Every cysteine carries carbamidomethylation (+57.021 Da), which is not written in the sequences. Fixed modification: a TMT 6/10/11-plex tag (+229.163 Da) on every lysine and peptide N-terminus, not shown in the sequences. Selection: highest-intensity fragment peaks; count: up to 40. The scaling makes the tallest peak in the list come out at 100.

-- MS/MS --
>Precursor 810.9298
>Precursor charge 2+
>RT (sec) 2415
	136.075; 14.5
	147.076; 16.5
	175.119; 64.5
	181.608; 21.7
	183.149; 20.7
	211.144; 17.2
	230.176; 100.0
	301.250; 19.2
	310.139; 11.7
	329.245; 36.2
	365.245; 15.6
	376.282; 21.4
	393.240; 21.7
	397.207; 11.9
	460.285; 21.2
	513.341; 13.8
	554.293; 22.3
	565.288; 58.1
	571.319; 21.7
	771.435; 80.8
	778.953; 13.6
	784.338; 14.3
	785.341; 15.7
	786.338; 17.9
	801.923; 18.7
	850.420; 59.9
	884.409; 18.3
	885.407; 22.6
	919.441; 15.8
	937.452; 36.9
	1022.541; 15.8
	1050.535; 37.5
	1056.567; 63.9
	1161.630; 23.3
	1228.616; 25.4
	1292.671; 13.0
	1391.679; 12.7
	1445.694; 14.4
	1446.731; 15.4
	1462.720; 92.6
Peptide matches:
* YGDGLDSLPLADR | very high
Molecular formula: C68[13C]4H114N17[15N]O24; Precursor error: +5.7 ppm; Matched intensity: 52%; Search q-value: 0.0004; Source protein: Aconitate hydratase A (acnA, P25516); Residues: 288-300; Organism: Escherichia coli; Precursor neutral mass: 1619.845 Da; Order taken from the database: G2-D3, G4-D6, P9-D12
Peak assignments: 175.119 (y1) | 571.319 (y5) | 771.435 (y7) | 1056.567 (y10) | 1228.616 (y12) | 565.288 (b3) | 850.420 (b6) | 937.452 (b7) | 1050.535 (b8) | 1446.731 (b12) | 554.293 (y5-NH3) | 919.441 (b7-H2O) | 1022.541 (a8) | 801.923 (precursor-H2O++) | 183.149 (int LP-CO) | 211.144 (int LP) | 397.207 (int PLAD) | 136.075 (immonium Y)

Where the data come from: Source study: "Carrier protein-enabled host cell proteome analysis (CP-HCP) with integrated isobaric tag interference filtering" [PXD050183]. Sample from Escherichia coli. The study tests how a high-abundance recombinant protein (BSA) interferes with quantification of E. coli host cell proteins in TMT-multiplexed carrier-proteome experiments. It compares MS2 and MS3 (SPS with real-time search) acquisition methods and introduces an interference detection channel to flag co-isolation and co-fragmentation. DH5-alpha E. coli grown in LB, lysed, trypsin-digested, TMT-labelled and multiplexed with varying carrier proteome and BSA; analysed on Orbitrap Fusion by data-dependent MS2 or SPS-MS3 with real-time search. Experimental condition: strain: DH5-alpha; material: cell lysate digest; medium: LB broth. Protease used: trypsin. Which instrument and fragmentation? Orbitrap Fusion and HCD.